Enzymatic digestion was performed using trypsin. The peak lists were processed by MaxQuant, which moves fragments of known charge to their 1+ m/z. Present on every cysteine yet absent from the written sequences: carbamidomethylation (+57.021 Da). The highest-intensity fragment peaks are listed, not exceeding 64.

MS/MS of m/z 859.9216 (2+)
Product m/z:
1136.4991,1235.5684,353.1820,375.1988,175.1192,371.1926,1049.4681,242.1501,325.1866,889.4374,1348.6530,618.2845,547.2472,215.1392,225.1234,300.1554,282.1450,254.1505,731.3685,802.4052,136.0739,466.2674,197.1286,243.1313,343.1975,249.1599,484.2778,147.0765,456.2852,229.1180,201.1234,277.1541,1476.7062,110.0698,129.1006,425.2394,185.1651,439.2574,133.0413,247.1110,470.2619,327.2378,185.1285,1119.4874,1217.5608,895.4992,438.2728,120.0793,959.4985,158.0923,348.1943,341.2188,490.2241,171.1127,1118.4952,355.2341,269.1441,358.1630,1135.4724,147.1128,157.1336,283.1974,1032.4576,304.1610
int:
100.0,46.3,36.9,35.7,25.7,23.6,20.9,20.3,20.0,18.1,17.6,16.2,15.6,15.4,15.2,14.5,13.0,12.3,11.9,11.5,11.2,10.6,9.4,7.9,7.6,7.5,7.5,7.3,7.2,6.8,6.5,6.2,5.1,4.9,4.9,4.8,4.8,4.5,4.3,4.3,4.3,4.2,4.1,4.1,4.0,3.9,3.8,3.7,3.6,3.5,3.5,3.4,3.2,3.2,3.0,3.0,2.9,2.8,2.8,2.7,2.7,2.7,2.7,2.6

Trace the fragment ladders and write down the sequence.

Precursor at m/z 859.9216 and 2+, hence neutral mass 1717.829 Da.

y ladder, read from the C-terminal end, beginning with water plus a proton (19.018):
y1 175.1192: +156.1014 = R
y2 304.1610: +129.0418 = E
y3 375.1988: +71.0378 = A
y4 490.2241: +115.0253 = D
y5 547.2472: +57.0231 = G
y6 618.2845: +71.0373 = A
y7 731.3685: +113.0840 = L/I
y8 802.4052: +71.0367 = A
y9 889.4374: +87.0322 = S
y10 1049.4681: +160.0307 = C(+57.02)
y11 1136.4991: +87.0310 = S
y12 1235.5684: +99.0693 = V
y13 1348.6530: +113.0846 = L/I
y(n) 1476.7062: +128.0532 = a mass that would fit Q, or A + G
How far from the last y ion to MH+? 242.13 = a mass that would fit E + L/I, or K + N

b series, N-terminal residue first, counted from a proton (1.007):
b2 243.1313: +242.1240 = a mass that would fit E + L/I, or K + N
b3 300.1554: +57.0241 = G
b4 371.1926: +71.0372 = A
b5 484.2778: +113.0852 = L/I

Partial sequence: <242.1240>GALVSCSALAGDAER. L stands for leucine or isoleucine, which have the same mass.

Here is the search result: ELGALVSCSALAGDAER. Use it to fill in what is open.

242.1240: EL, 242.127 by calculation
The whole peptide comes to 1717.830 Da, against 1717.829 measured.

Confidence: almost certain, 99%
Peaks accounted for: 133.04 [Imm-C(cam)] | 157.13 [AL-CO internal] | 158.09 [y1-NH3] | 171.11 [LG internal] | 175.12 [y1] | 185.13 [AL internal] | 215.14 [a2] | 225.12 [b2-H2O] | 242.15 [LGA internal] | 243.13 [b2] | 282.15 [b3-H2O] | 300.16 [b3] | 304.16 [y2] | 341.22 [GALV internal] | 343.20 [a4] | 353.18 [b4-H2O] | 355.23 [LGAL internal] | 371.19 [b4] | 375.20 [y3] | 456.29 [a5] | 466.27 [b5-H2O] | 484.28 [b5] | 490.22 [y4] | 547.25 [y5] | 618.28 [y6] | 731.37 [y7] | 802.41 [y8] | 889.44 [y9] | 1049.47 [y10] | 1118.50 [y11-H2O] | 1136.50 [y11] | 1217.56 [y12-H2O] | 1235.57 [y12] | 1348.65 [y13] | 1476.71 [y15]